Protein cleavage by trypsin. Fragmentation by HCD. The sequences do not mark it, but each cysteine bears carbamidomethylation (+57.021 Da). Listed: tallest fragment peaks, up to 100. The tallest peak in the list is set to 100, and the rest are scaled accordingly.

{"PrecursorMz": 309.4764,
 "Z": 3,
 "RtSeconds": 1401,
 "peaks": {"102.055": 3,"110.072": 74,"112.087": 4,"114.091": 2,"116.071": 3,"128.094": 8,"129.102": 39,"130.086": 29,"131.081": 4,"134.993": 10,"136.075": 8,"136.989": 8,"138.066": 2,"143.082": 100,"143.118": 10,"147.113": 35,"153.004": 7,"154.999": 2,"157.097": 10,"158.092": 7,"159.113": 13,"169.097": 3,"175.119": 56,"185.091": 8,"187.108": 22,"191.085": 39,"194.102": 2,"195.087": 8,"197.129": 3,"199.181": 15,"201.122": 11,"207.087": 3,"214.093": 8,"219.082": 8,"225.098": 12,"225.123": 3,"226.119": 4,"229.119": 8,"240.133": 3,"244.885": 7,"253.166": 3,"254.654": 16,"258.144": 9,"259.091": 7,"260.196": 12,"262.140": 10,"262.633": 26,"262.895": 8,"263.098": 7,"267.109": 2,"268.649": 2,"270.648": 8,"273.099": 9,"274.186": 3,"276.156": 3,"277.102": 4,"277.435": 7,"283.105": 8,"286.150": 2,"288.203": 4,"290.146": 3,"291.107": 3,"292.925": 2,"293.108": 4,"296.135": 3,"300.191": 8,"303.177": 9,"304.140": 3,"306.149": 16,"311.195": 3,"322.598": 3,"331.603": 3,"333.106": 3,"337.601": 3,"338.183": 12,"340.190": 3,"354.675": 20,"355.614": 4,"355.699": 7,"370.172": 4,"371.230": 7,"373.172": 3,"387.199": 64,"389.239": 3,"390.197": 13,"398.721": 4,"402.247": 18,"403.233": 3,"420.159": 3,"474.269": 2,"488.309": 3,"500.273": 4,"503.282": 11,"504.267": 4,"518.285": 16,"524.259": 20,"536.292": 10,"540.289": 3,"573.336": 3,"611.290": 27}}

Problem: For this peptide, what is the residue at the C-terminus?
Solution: Arginine [R].

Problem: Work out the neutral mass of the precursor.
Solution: Mass (neutral) 925.407 Da, computed as (m/z − 1.00728) × 3.

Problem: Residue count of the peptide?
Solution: It has 8 residues.

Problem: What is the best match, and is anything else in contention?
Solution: {"SMPSHPDR": "99%"}

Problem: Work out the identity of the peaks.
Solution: 110.072 imm H; 112.087 imm R-NH3; 158.092 y1-NH3; 175.119 y1; 191.085 a2; 194.102 y3^2; 219.082 b2; 262.633 y4^2; 290.146 y2; 306.149 y5^2; 354.675 y6^2; 370.172 y3-NH3; 387.199 y3; 524.259 y4; 611.290 y5

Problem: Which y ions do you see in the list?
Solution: y1, y2, y3, y4, y5 and y6.

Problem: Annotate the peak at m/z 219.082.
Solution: The peak at m/z 219.082 comes from b2, that is, the first 2 residues (SM), charge 1+.